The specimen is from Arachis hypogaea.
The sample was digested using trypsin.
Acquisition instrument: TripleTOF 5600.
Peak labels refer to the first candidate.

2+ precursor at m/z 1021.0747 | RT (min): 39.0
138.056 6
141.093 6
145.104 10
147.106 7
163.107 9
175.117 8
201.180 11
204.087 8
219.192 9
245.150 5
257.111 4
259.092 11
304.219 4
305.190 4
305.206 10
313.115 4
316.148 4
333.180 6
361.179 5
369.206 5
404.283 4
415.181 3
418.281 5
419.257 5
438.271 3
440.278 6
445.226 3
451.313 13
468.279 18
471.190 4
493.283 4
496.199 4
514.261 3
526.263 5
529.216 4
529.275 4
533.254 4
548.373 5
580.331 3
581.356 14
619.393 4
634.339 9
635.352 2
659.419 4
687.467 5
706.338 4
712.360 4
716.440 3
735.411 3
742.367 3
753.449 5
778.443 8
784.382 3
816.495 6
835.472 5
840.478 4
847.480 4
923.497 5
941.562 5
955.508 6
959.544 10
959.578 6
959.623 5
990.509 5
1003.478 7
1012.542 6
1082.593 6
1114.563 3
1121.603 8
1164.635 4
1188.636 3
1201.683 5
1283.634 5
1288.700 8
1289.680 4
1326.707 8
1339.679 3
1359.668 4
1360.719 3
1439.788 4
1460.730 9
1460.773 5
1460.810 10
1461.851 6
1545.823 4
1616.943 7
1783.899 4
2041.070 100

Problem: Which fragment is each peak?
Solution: y1 (175.117), y9 (959.578), y11 (1201.683), y12 (1288.700), y14 (1460.773), b1 (468.279), b2 (581.356), b4 (753.449), b5 (840.478), b7 (1082.593), b9 (1326.707), b10 (1439.788), y9-H2O (941.562), y15-H2O²⁺ (778.443), a1 (440.278), precursor-NH3²⁺ (1012.542)

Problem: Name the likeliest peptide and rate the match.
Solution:
#1 [+304.2054]-YLTASNQPFLLGVTGR | very high, 99%

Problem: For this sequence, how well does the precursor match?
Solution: The calculated m/z comes out at 1021.0728, for an error of +1.8 ppm.

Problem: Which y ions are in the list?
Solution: y1, y9, y11, y12 and y14.

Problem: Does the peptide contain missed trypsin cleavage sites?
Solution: No missed sites.

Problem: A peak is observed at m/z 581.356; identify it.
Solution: m/z 581.356, ion b2, the first 2 residues (YL), charge 1+.